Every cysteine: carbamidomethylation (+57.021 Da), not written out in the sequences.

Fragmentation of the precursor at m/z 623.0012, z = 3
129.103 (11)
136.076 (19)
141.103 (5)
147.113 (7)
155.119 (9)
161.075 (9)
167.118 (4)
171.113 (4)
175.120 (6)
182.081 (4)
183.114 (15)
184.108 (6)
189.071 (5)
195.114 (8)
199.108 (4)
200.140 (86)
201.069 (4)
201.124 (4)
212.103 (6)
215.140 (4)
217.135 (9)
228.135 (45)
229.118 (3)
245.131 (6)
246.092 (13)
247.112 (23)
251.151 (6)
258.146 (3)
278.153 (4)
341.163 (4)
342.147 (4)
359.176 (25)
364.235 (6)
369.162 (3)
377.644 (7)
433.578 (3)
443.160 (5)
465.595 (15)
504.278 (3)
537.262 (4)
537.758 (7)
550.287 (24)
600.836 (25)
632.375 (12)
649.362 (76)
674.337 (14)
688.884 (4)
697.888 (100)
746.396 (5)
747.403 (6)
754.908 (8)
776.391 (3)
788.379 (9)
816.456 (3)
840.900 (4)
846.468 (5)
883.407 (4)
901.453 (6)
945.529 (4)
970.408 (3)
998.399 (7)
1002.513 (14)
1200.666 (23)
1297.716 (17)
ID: NLMNPPPGTVVDKEVTR [0.99]
Modified residues: none
Calculated mass: 1865.9669 Da
Precursor error: +7.9 ppm
Intensity explained: 66%
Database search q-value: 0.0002
Measured neutral mass: 1865.982 Da
Matched peaks:
ion	m/z
internal PP-CO	167.118
y1	175.120
internal TV-H2O	183.114
internal NP-CO	184.108
internal PP	195.114
a2	200.140
internal TV	201.124
internal NP	212.103
b2	228.135
internal EV	229.118
internal LM	245.131
internal MN	246.092
internal KE	258.146
b3-H2O	341.163
b3-NH3	342.147
b3	359.176
y4	504.278
y11 2+	600.836
y5	632.375
y12 2+	649.362
y13-H2O 2+	688.884
y13 2+	697.888
y14-NH3 2+	746.396
y6	747.403
y14 2+	754.908
y7	846.468
y11	1200.666
y12	1297.716

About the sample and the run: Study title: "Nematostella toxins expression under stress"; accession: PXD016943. Source species: Nematostella vectensis. Recorded for this sample: material: whole polyps (3 females pooled); strain: North Carolina population; treatment: control (20 °C, normal conditions). Protease used: trypsin. Recorded with HCD fragmentation (instrument: Q Exactive).